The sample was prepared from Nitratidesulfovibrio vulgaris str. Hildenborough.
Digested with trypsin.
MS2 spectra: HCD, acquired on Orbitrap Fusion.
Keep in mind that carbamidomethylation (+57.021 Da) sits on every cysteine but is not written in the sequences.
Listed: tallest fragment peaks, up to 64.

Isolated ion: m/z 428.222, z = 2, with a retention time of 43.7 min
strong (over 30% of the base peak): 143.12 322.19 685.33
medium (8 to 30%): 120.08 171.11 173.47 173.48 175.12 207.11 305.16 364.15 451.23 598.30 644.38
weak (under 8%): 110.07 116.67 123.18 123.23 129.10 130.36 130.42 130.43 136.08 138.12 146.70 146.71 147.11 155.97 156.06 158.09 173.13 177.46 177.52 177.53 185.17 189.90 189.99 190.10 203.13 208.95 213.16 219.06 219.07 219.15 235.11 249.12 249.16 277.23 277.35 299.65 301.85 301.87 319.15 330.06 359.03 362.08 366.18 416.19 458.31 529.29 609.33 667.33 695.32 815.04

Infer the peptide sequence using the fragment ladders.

The neutral mass is 854.429 Da for the 2+ precursor at m/z 428.222.

Stepping through the y ions from the C-terminus, beginning from water plus a proton (19.018):
y1 175.12: +156.10 = R
y2 322.19: +147.07 = F
y3 451.23: +129.04 = E
y4 598.30: +147.07 = F
y5 685.33: +87.03 = S
Final y -> MH+: 170.11 = a gap that may be A + V, or G + L/I (this step gives no order)

Combined: (170.11 Da)SFEFR. These steps give only the mass of each gap.

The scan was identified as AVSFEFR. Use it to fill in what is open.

Gap 170.11 -> AV (170.106)
Its calculated mass is 854.429 Da, and the precursor gives 854.429.

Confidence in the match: near certain, 98%
Assigned peaks: 685.33 (y5+); 143.12 (a2+); 322.19 (y2+); 175.12 (y1+); 207.11 (internal SF-CO); 171.11 (b2+); 305.16 (y2-NH3+); 120.08 (Imm-F); 451.23 (y3+); 598.30 (y4+); 364.15 (internal SFE); 158.09 (y1-NH3+); 235.11 (internal SF); 667.33 (y5-H2O+); 299.65 (y4++)